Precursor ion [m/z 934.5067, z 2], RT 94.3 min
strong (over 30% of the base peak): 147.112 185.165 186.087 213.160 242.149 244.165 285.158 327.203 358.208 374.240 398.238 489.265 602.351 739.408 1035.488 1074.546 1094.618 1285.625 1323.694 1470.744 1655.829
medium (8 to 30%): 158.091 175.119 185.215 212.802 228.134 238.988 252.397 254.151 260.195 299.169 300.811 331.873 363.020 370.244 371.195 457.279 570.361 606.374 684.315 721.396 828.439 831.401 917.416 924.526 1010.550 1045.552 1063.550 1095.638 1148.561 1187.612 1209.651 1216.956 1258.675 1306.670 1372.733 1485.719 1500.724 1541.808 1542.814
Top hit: VINAFNDGLK(cam)HLDNLK
Confidence in the match: 90%
Modifications: carbamidomethylation on K10 | Molecular formula: C83H134N24O25 | Theoretical neutral mass: 1866.9952 Da | Precursor mass error: +2.0 ppm | Intensity explained: 57% | Backbone bonds with an ion: 14 of 15 | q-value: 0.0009 | Measured neutral mass: 1866.999 Da | Order taken from the database: V1-I2
Ions assigned: 147.112 is y1; 158.091 is int. NA-CO; 185.165 is a2; 186.087 is int. NA; 213.160 is b2; 228.134 is int. IN; 260.195 is y2; 299.169 is int. INA; 327.203 is b3; 370.244 is a4; 374.240 is y3; 398.238 is b4; 489.265 is y4; 602.351 is y5; 721.396 is y6-H2O; 739.408 is y6; 828.439 is y14(2+); 831.401 is b8; 924.526 is y7; 1094.618 is y9; 1209.651 is y10; 1306.670 is y11-NH3; 1323.694 is y11; 1470.744 is y12; 1541.808 is y13; 1542.814 is y13 iso1; 1655.829 is y14

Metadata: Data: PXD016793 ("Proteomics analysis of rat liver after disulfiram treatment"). The specimen is from Rattus norvegicus. Sample details: strain: Sprague-Dawley; material: liver; treatment: none (standard diet alone); dose: 0 mg/kg body weight; medium: standard diet; time: 12 weeks. Proteins were subjected to digestion with trypsin. Acquisition details: instrument Q Exactive, fragmentation HCD.